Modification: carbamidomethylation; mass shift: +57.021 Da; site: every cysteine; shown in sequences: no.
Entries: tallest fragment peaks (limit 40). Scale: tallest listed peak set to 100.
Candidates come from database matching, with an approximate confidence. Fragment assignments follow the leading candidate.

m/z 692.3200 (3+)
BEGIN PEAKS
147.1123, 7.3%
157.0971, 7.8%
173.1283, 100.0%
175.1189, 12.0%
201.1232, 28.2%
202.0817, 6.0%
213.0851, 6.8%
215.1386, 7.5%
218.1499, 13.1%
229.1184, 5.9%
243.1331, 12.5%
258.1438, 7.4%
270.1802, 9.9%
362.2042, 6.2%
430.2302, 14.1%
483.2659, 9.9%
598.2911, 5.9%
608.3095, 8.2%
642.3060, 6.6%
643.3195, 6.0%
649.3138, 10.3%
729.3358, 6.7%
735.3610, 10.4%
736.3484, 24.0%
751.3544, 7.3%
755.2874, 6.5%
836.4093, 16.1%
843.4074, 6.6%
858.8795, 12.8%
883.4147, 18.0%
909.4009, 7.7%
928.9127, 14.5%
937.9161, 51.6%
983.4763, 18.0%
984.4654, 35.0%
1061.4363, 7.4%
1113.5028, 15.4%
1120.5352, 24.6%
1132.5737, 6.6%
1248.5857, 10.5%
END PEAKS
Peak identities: 173.13 [a2] | 937.92 [y15^2] | 201.12 [b2] | 1120.54 [y8] | 983.48 [y7] | 836.41 [y6] | 928.91 [y15-H2O^2] | 858.88 [y13^2] | 175.12 [y1] | 1248.59 [y9] | 735.36 [y5] | 909.40 [y14^2] | 215.14 [TI internal] | 258.14 [b3]
Proposed peptide: SLGTSEDHQHFTCTIWR (0.99)
Modifications: only the fixed ones; Calculated mass: 2073.9327 Da; Mass error: +2.6 ppm; Matched intensity: 54%; Protein: Myeloid-derived growth factor (MYDGF, Q969H8); Protein positions: 80-96; Taxon: Homo sapiens; Residues the ladder does not order: S1-L2, S5-H8, C13-W16

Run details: Sample species: Homo sapiens. Sample conditions: strain: OVISE; material: cultured cells; genotype: ARID1A mutant with tet-inducible wild-type ARID1A; treatment: vehicle (DMSO); time: 96 h; medium: RPMI 1640 with 10% fetal calf serum. Fragmentation | HCD.